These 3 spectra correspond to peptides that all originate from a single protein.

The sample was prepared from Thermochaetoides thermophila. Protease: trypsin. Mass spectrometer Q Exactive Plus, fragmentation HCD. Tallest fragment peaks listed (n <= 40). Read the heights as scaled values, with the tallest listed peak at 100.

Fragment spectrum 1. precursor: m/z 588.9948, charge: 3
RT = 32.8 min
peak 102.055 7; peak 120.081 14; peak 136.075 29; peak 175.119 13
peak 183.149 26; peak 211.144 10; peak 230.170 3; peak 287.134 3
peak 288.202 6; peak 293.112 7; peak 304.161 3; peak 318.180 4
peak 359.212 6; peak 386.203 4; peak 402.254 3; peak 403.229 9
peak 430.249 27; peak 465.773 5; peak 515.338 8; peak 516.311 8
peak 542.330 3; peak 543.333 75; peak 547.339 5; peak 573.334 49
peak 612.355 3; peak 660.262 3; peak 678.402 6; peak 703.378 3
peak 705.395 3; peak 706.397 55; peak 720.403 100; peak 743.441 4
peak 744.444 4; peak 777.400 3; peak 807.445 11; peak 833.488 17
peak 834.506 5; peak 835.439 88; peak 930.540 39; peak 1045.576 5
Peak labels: 102.055: E immonium; 120.081: F immonium; 136.075: Y immonium; 175.119: y1; 183.149: internal-PI-CO; 211.144: internal-PI; 230.170: cleaved tag; 287.134: y2-NH3; 293.112: internal-YE; 304.161: y2; 318.180: internal-IFG; 359.212: b1; 386.203: y3-NH3; 402.254: a2; 403.229: y3; 430.249: b2; 465.773: y8 2+; 515.338: a3; 516.311: y4; 543.333: b3; 573.334: y5; 678.402: a4; 703.378: y6-NH3; 706.397: b4; 720.403: y6; 807.445: a5; 833.488: y7; 835.439: b5; 930.540: y8; 1045.576: b7
Peptide matches:
1. (tmt)-EAIYEPIFGIVER: 99%

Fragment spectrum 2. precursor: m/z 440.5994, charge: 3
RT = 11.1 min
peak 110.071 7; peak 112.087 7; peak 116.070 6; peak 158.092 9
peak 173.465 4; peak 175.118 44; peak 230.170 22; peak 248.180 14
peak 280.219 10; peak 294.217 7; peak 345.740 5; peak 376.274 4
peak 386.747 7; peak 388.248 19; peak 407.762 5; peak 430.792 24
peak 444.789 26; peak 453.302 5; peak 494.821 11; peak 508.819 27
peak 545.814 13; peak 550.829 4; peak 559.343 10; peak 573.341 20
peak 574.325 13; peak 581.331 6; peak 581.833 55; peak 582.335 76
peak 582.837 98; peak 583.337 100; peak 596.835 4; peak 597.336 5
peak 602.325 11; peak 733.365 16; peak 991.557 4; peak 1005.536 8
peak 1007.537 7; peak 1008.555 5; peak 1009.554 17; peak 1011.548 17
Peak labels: 112.087: R-NH3 immonium; 158.092: y1-NH3; 175.118: y1; 230.170: cleaved tag; 294.217: b1 2+; 388.248: b3 2+; 444.789: b4 2+; 508.819: b5 2+; 573.341: b6 2+; 602.325: y5; 733.365: y6
Peptide matches:
1. (tmt)-K(tmt)MGLQER: 99%

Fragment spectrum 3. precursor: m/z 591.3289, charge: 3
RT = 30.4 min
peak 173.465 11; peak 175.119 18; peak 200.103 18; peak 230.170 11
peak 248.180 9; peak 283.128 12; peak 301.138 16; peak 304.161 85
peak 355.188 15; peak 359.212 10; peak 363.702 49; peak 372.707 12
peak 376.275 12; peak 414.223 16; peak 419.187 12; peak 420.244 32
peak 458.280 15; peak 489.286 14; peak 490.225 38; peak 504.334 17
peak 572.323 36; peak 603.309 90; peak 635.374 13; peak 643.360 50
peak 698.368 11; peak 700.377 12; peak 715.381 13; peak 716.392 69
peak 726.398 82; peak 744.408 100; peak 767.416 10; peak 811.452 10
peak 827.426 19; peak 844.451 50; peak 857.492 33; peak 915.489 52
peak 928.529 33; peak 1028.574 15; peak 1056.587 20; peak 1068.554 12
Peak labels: 175.119: y1; 200.103: internal-AQ; 230.170: cleaved tag; 304.161: y2; 359.212: b1; 419.187: y3; 458.280: b2; 490.225: y4; 572.323: b3; 603.309: y5; 643.360: b4; 716.392: y6; 726.398: b5-H2O; 744.408: b5; 827.426: y7-NH3; 844.451: y7; 857.492: b6; 915.489: y8; 928.529: b7; 1028.574: y9; 1056.587: b8
Peptide matches:
1. (tmt)-EVNATLAQILADER: 99%

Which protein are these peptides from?
NADPH--cytochrome P450 reductase (cprA, G0S5R5, Chaetomium thermophilum).

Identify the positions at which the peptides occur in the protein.
KMGLQER (338-344), EAIYEPIFGIVER (345-357), EVNATLAQILADER (768-781).

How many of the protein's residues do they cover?
4% of the sequence (34 out of 806 residues).